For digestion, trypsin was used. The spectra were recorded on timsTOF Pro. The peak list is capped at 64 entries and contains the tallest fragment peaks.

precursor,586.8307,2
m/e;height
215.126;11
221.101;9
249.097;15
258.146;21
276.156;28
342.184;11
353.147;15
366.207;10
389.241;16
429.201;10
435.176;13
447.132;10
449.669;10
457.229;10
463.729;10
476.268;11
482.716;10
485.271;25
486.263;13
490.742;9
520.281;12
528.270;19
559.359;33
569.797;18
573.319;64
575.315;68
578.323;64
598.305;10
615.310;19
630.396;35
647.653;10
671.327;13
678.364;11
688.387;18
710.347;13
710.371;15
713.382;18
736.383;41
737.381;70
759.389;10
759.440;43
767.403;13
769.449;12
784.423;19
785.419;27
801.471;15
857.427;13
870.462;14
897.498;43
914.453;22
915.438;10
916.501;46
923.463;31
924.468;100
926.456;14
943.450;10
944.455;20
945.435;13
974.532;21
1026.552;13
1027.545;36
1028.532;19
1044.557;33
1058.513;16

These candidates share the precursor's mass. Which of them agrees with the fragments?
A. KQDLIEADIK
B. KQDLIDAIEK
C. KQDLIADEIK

Option B: KQDLIDAIEK. The b and y ions that match come to 7 for A, 11 for B and 9 for C.

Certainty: firm, 99%
Marked peaks: 578.323 -> p-NH3 2+ | 916.501 -> y8 | 897.498 -> b8 | 1044.557 -> y9 | 276.156 -> y2 | 485.271 -> b4 | 258.146 -> y2-H2O | 784.423 -> b7 | 688.387 -> y6 | 713.382 -> b6 | 389.241 -> y3 | 801.471 -> y7 | 767.403 -> b7-NH3 | 1026.552 -> b9 | 429.201 -> internal-DAIE | 457.229 -> internal-DLID